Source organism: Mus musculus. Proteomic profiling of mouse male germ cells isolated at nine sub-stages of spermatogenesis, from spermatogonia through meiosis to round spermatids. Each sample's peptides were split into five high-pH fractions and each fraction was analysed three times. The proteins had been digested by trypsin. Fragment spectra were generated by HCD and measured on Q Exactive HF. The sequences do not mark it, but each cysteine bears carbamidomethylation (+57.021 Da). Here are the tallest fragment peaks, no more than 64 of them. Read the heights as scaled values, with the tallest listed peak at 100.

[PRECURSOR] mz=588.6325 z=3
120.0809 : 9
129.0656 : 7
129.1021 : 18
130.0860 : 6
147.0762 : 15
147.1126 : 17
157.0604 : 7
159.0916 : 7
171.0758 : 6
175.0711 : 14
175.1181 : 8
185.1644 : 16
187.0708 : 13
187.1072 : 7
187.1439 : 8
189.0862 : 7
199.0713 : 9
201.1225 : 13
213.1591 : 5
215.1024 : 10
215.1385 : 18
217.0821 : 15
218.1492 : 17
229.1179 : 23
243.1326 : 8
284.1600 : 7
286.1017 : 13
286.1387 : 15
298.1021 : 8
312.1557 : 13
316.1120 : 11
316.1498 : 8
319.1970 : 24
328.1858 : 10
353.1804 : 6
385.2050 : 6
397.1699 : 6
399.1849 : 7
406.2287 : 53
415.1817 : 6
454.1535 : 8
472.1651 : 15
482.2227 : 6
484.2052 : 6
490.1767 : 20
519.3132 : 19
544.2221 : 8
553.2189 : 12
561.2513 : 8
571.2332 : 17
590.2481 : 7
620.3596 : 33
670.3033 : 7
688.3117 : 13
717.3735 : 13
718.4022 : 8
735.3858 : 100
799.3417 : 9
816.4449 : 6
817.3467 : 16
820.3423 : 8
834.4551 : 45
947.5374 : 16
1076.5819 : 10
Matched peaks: 147.1126 is y1 | 218.1492 is y2 | 319.1970 is y3 | 406.2287 is y4 | 519.3132 is y5 | 620.3596 is y6 | 735.3858 is y7 | 834.4551 is y8 | 947.5374 is y9 | 1076.5819 is y10 | 175.0711 is b2 | 490.1767 is b5 | 688.3117 is b7 | 129.1021 is y1-H2O | 130.0860 is y1-NH3 | 201.1225 is y2-NH3 | 717.3735 is y7-H2O | 816.4449 is y8-H2O | 157.0604 is b2-H2O | 286.1017 is b3-H2O | 472.1651 is b5-H2O | 571.2332 is b6-H2O | 670.3033 is b7-H2O | 799.3417 is b8-H2O | 147.0762 is a2 | 171.0758 is internal ST-H2O | 185.1644 is internal LV-CO | 187.0708 is internal EG | 187.1072 is internal VD-CO | 187.1439 is internal TI-CO | 189.0862 is internal ST | 199.0713 is internal SE-H2O | 213.1591 is internal LV | 215.1024 is internal VD | 215.1385 is internal TI | 217.0821 is internal SE | 229.1179 is internal EV | 243.1326 is internal EL | 286.1387 is internal GEV | 298.1021 is internal EGE-H2O | 316.1120 is internal EGE | 316.1498 is internal VDT | 328.1858 is internal EVV | 385.2050 is internal GEVV | 415.1817 is internal EGEV
Rank 1: SSEGEVVELVDTISTAK - high, 99%
Formula: C74H126N18O31; Theoretical neutral mass: 1762.8836 Da; Share of listed intensity explained: 82%; Backbone bonds with an ion: 12 of 16; Measured neutral mass: 1762.876 Da; Order taken from the database: E3-E5